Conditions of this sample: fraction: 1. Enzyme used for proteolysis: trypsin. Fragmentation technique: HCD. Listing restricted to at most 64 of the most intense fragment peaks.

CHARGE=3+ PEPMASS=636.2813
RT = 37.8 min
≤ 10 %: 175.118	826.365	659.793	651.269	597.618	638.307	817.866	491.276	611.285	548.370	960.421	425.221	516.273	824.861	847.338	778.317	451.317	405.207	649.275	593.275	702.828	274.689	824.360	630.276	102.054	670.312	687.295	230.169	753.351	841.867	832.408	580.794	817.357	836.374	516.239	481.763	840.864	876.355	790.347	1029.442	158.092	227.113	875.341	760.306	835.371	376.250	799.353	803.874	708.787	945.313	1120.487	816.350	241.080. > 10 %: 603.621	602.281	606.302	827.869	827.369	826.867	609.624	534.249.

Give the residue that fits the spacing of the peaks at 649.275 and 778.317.
The residue matching the gap of 129.042 is glutamate (E), residue mass 129.043.

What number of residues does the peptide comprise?
A total of 13 residues.

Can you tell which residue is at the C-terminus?
R (arginine).

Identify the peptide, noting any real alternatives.
(+304.21)-ADDSRIS(+79.97)EDETER
ID confidence: 0.99
Alternatives: -

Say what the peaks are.
102.054 imm. E, 158.092 y_1-NH3, 175.118 y_1, 376.250 b_1, 405.207 y_3, 425.221 b_5(2+), 481.763 b_6(2+), 491.276 b_2, 516.239 y_4-H2O, 516.273 b_7-H3PO4(2+), 534.249 y_4, 580.794 b_8-H3PO4(2+), 602.281 y_10-H3PO4(2+), 603.621 precursor-H3PO4(3+), 606.302 b_3, 630.276 precursor-H2O(3+), 638.307 b_9-H3PO4(2+), 649.275 y_5, 651.269 y_10(2+), 659.793 y_11-H3PO4(2+), 687.295 b_9(2+), 702.828 b_10-H3PO4(2+), 708.787 y_11(2+), 753.351 b_11-H3PO4(2+), 760.306 y_6-H2O, 778.317 y_6, 817.866 b_12-H3PO4(2+), 832.408 b_5-NH3, 847.338 y_7-H3PO4, 945.313 y_7, 960.421 y_8-H3PO4

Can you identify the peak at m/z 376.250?
The peak at m/z 376.250 is assigned to b_1, which represents the first residue (A), charge 1+.

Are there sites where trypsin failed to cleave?
1, namely after R5.

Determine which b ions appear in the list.
b1, b2, b3, b5, b6 and b9.

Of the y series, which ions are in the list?
y1, y3, y4, y5, y6, y7, y10 and y11.